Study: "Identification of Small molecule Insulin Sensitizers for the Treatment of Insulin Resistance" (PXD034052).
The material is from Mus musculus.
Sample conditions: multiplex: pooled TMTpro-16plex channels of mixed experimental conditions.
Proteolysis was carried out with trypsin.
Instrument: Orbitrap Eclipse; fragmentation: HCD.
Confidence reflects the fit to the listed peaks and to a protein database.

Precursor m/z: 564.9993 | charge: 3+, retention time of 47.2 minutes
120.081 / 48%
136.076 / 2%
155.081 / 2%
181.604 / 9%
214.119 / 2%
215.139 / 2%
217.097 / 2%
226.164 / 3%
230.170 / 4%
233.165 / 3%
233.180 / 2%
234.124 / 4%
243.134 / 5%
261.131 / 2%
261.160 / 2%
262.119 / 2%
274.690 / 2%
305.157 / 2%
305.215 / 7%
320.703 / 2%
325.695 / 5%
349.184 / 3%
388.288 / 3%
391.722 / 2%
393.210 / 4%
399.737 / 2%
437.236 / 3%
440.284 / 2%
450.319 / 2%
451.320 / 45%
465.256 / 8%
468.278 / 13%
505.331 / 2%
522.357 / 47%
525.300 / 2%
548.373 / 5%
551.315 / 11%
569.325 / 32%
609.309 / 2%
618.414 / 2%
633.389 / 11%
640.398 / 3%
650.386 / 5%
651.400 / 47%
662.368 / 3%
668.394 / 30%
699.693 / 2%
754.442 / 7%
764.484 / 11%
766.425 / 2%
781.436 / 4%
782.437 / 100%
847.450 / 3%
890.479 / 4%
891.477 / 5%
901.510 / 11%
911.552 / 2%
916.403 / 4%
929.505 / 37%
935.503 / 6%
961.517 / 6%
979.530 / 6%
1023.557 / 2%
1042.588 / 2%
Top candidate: [+304.2071]-YTVNFLEAK[+304.2071] (0.99)
Modified residues: a TMTpro tag on the N-terminus and a TMTpro tag on K9
Protein: Histone-arginine methyltransferase CARM1 (Carm1, Q9WVG6)
Protein positions: 356-364
Species: Mus musculus
Neutral mass: 1691.976 Da
Stretches of unproven order: none
Peak identities: 120.081 -> immonium F, 136.076 -> immonium Y, 214.119 -> int(VN), 215.139 -> int(LE-CO), 226.164 -> y(1)^2, 233.165 -> int(FL-CO), 234.124 -> int(NF-CO), 243.134 -> int(LE), 261.160 -> int(FL), 262.119 -> int(NF), 305.215 -> cleaved tag, 440.284 -> a(1), 451.320 -> y(1), 468.278 -> b(1), 505.331 -> y(2)-NH3, 522.357 -> y(2), 551.315 -> b(2)-H2O, 569.325 -> b(2), 633.389 -> y(3)-H2O, 640.398 -> a(3), 650.386 -> b(3)-H2O, 651.400 -> y(3), 668.394 -> b(3), 754.442 -> a(4), 764.484 -> y(4), 782.437 -> b(4), 901.510 -> a(5), 911.552 -> y(5), 929.505 -> b(5), 1042.588 -> b(6)